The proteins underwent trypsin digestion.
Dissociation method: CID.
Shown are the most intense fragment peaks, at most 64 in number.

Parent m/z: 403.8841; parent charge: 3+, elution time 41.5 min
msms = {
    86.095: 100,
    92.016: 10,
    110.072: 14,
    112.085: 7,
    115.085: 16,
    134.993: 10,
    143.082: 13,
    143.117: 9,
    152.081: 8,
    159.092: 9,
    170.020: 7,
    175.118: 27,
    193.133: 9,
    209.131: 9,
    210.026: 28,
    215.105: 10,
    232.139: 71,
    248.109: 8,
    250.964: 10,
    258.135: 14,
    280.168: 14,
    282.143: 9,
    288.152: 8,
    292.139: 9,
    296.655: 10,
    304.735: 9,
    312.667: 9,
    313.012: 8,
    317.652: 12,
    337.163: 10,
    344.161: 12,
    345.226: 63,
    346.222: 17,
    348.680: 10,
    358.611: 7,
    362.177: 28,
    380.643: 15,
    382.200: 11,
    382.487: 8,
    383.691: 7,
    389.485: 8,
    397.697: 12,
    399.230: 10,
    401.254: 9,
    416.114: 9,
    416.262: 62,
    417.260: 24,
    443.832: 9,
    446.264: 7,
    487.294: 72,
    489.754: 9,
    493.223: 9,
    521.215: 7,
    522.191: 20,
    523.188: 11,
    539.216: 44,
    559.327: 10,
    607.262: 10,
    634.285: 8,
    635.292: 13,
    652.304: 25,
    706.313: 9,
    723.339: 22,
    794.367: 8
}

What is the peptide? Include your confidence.
1. QHGTDLAAALGR | very high, 99%

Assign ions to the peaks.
{"immonium L/I": 86.095, "immonium H": 110.072, "immonium R-NH3": 112.085, "internal AA-CO": 115.085, "internal AA": 143.082, "y1": 175.118, "y2": 232.139, "b2-H2O": 248.109, "b6-H2O^2": 317.652, "y3": 345.226, "b7^2": 362.177, "b8^2": 397.697, "y4-NH3": 399.230, "y4": 416.262, "y5": 487.294, "b10^2": 489.754, "b5-H2O": 521.215, "b5-NH3": 522.191, "b5": 539.216, "b6-H2O": 634.285, "b6": 652.304, "b7-NH3": 706.313, "b7": 723.339, "b8": 794.367}

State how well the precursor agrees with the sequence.
A theoretical m/z of 403.8827 puts the error at +3.5 ppm.

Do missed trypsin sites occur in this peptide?
Missed sites: 0.